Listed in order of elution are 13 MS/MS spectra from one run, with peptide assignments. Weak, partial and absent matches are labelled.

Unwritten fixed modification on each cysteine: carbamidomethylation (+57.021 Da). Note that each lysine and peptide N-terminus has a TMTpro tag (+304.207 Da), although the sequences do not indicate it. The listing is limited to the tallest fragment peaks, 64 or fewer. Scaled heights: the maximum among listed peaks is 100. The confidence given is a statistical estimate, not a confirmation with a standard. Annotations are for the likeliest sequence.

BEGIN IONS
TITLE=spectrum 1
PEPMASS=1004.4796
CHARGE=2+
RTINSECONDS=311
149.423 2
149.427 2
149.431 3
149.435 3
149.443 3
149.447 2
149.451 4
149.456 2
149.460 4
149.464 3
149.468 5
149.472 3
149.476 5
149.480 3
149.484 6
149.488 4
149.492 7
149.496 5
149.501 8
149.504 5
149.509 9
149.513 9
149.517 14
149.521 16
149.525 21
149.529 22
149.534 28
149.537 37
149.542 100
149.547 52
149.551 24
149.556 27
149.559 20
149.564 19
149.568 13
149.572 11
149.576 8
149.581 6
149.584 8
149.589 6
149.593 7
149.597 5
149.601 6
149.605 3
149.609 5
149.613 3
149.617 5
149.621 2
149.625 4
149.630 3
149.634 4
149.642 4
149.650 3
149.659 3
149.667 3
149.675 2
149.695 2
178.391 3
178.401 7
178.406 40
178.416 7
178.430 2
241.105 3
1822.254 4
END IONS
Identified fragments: no ion series assigned
Candidate sequences: no reliable match
Measured neutral mass: 2006.945 Da

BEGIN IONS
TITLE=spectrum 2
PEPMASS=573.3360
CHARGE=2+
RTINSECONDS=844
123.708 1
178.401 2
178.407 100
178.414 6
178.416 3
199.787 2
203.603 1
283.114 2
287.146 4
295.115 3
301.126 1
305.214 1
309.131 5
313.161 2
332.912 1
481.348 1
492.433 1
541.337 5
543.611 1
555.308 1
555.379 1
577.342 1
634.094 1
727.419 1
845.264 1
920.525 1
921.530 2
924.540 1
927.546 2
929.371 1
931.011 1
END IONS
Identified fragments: no ion series assigned
Candidate sequences: unassigned
Measured neutral mass: 1144.657 Da

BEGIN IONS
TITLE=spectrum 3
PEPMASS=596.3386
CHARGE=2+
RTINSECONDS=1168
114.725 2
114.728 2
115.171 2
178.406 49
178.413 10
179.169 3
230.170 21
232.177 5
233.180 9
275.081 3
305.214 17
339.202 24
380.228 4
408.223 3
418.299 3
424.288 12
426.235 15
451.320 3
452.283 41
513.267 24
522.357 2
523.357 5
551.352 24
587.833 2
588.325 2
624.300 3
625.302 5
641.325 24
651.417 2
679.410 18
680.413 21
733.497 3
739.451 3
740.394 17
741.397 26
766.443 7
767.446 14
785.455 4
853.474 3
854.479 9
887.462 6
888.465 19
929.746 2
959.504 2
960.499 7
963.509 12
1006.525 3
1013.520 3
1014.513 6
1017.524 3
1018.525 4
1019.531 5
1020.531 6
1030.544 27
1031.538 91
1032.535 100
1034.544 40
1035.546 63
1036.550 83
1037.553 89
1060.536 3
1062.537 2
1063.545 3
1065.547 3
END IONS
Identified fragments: no ion series assigned
Candidate sequences: no reliable match
Measured neutral mass: 1190.663 Da

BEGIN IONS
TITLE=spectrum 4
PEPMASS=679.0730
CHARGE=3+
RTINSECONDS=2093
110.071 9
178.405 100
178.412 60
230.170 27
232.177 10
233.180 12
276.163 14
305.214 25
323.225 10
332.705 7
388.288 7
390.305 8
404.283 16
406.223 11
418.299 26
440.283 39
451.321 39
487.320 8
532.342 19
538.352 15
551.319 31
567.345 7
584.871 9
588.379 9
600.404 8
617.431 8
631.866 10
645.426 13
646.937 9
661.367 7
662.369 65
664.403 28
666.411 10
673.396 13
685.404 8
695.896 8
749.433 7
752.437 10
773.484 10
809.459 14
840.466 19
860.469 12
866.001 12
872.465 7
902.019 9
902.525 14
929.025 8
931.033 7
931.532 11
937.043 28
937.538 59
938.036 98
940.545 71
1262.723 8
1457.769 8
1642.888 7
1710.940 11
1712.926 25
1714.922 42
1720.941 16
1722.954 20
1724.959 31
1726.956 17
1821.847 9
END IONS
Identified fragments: no ion series assigned
Candidate sequences: no peptide assigned
Measured neutral mass: 2034.197 Da

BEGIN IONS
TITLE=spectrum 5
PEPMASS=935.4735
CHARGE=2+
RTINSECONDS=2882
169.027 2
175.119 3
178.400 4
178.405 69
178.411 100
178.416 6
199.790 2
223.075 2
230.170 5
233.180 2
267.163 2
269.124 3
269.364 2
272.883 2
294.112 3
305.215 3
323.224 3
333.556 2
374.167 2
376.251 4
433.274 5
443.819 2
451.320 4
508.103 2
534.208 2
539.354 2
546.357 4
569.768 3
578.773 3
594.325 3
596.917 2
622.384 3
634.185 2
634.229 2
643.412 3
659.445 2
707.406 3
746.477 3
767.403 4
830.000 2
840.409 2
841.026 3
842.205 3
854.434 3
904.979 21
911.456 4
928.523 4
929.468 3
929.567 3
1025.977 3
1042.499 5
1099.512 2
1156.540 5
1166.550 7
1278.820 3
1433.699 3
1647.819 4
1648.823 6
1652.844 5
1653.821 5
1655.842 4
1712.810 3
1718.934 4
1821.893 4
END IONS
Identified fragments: no ion series assigned
Candidate sequences: unassigned
Measured neutral mass: 1868.932 Da

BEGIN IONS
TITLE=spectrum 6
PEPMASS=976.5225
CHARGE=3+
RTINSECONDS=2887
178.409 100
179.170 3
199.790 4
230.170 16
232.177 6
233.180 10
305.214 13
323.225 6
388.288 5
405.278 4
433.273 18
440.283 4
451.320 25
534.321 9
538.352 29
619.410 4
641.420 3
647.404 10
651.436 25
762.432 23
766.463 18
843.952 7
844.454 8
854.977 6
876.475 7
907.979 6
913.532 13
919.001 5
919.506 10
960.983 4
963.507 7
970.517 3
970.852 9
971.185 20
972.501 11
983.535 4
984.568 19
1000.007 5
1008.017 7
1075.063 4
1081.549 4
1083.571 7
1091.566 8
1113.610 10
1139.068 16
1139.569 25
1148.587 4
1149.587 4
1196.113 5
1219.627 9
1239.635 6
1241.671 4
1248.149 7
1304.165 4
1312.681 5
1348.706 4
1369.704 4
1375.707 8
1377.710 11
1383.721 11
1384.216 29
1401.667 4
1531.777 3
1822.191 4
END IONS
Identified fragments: no ion series assigned
Candidate sequences: unassigned
Measured neutral mass: 2926.546 Da

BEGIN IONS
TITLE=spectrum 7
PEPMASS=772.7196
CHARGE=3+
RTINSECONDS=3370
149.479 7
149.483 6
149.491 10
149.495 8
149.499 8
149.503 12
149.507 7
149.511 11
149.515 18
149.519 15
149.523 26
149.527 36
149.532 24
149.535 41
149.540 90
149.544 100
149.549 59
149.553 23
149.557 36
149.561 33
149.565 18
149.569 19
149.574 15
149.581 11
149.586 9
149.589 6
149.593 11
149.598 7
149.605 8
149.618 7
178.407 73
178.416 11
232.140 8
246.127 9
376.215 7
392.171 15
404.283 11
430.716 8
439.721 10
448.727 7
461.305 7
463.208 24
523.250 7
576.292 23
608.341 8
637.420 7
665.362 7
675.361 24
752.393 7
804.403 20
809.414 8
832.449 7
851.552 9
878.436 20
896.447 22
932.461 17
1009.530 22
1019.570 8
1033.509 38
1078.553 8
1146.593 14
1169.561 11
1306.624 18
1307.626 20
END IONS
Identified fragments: no ion series assigned
Candidate sequences: no reliable match
Measured neutral mass: 2315.137 Da

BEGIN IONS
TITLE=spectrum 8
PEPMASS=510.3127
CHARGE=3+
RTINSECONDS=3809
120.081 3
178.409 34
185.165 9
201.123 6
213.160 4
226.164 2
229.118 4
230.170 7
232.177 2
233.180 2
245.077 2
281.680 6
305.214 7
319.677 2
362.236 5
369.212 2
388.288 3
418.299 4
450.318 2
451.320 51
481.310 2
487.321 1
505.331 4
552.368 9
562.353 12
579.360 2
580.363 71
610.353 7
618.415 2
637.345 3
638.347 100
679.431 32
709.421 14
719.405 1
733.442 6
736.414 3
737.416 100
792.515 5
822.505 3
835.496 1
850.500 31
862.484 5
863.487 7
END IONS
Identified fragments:
y_1 +K	451.32
y_1^2+	226.16
y_2 +E	580.36
y_3 +V	679.43
y_4 +L	792.52
b_1 +G	362.24
b_3 +FE	638.35
b_4 +V	737.42
b_5 +L	850.50
y_2-H2O	562.35
y_2-H2O^2+	281.68
b_4-H2O	719.41
a_2	481.31
a_3	610.35
a_4	709.42
a_5	822.51
int VL-CO	185.17
int EV-CO	201.12
int VL	213.16
int EV	229.12
imm. F	120.08
whole tag	305.21
Candidate sequences:
#1 GFEVLVEK (prob. 95%)
Molecular formula: C59[13C]14H119N11[15N]4O19; Error: +0.3 ppm; Intensity explained: 82%; Cleavages seen: 6 of 7; Measured neutral mass: 1527.916 Da

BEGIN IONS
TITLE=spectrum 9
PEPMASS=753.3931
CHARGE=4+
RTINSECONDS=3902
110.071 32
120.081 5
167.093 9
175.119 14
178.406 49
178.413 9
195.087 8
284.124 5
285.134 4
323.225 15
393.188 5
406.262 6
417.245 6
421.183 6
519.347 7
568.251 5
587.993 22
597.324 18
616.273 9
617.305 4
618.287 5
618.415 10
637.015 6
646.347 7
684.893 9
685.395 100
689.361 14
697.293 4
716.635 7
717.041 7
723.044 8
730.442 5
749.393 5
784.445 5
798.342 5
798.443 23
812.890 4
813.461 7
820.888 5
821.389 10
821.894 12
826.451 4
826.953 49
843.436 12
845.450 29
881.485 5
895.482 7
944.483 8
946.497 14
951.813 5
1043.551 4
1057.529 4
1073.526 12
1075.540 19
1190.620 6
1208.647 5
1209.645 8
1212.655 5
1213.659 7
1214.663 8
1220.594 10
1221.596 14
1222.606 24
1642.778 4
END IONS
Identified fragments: no ion series assigned
Candidate sequences: unknown
Measured neutral mass: 3009.543 Da

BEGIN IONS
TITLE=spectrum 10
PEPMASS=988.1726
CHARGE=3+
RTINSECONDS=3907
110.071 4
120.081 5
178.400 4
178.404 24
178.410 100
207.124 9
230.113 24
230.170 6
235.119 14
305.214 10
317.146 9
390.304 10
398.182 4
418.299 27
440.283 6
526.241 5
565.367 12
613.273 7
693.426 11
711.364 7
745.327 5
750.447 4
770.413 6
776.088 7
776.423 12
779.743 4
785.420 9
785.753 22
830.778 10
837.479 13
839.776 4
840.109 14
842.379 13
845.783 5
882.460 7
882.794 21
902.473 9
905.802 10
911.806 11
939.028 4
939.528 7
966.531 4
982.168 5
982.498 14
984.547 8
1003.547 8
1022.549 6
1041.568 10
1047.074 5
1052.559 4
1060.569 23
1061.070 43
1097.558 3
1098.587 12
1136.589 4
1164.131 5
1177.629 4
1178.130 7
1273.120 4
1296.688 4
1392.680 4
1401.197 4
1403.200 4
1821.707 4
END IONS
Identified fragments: no ion series assigned
Candidate sequences: no confident match
Measured neutral mass: 2961.496 Da

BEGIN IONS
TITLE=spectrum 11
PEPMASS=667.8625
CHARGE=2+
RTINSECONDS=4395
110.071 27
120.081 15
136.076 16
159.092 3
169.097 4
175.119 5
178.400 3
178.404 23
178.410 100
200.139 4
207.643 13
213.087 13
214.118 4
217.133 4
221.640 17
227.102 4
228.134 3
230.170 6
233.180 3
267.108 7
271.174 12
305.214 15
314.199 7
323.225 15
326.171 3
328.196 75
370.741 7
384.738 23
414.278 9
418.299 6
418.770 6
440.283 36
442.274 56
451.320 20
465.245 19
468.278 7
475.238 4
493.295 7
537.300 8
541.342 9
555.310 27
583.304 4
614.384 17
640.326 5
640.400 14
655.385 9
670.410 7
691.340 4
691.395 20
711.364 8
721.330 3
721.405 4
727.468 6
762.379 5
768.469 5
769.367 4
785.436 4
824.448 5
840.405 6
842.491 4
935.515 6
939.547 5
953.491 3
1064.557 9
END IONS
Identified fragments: no ion series assigned
Candidate sequences: none found
Measured neutral mass: 1333.710 Da

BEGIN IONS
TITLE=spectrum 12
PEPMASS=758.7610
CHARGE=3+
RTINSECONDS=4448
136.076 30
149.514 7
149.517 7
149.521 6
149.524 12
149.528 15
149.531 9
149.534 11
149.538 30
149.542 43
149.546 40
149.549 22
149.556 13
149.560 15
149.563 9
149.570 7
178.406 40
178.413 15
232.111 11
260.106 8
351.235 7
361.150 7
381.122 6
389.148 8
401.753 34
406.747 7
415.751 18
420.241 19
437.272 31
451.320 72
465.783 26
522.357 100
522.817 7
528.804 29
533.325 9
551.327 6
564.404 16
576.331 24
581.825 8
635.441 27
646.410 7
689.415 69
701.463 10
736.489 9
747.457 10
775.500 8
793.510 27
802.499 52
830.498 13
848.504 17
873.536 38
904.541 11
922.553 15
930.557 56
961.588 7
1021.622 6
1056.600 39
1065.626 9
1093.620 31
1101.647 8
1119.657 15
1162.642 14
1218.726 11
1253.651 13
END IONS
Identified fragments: no ion series assigned
Candidate sequences: none found
Measured neutral mass: 2273.261 Da

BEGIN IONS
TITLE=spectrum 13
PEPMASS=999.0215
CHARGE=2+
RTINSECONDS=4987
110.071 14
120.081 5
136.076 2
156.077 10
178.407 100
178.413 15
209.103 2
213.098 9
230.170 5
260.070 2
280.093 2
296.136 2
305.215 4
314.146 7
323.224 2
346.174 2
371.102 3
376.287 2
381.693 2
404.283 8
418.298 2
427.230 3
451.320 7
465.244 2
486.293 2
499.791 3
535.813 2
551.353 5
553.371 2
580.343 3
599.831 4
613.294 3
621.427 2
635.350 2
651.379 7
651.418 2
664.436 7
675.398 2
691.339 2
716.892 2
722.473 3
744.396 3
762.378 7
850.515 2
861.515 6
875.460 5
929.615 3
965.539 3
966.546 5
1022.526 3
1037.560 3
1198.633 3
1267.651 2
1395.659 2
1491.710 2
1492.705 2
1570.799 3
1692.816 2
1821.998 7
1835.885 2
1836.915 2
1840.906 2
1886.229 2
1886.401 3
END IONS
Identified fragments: no ion series assigned
Candidate sequences: unknown
Measured neutral mass: 1996.028 Da

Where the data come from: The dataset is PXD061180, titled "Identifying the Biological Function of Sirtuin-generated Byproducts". Source species: Homo sapiens. Conditions of this sample: strain: HCT116; material: cell lysate; extract: soluble fraction after 48-58 °C heat gradient; multiplexed treatments: water control, O-acetyl-ADP-ribose, ADP-ribose, nicotinamide, NAD, AMP (1 mM each). Cleavage enzyme: trypsin. Instrument: Orbitrap Fusion Lumos; fragmentation: HCD.